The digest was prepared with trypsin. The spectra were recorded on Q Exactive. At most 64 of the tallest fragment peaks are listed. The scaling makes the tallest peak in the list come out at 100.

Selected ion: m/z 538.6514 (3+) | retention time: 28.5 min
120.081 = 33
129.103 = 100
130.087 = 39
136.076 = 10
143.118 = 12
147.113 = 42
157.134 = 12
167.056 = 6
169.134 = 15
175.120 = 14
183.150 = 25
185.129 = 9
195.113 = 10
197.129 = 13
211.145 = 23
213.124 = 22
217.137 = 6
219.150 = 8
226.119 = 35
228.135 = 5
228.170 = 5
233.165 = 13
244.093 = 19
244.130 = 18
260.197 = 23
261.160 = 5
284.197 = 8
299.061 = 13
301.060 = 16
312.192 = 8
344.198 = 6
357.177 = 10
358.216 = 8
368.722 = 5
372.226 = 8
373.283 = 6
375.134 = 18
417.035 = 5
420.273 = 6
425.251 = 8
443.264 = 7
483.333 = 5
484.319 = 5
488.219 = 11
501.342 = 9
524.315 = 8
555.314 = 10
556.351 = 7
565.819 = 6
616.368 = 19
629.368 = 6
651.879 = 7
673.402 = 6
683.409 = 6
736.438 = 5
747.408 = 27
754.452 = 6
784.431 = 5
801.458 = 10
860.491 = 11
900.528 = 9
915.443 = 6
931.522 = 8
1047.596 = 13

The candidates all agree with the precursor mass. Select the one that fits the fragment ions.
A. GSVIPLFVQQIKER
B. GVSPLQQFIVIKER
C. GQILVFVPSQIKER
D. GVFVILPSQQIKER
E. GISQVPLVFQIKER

Candidate A: GSVIPLFVQQIKER. Matched b and y ion counts: 7 for A, 2 for B, 2 for C, 3 for D and 2 for E.

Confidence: high
Peak annotations:
120.081,imm. F
175.120,y1
226.119,b3-H2O
244.130,b3
629.368,y10(2+)
673.402,y5
784.431,y6-NH3
801.458,y6
900.528,y7
1047.596,y8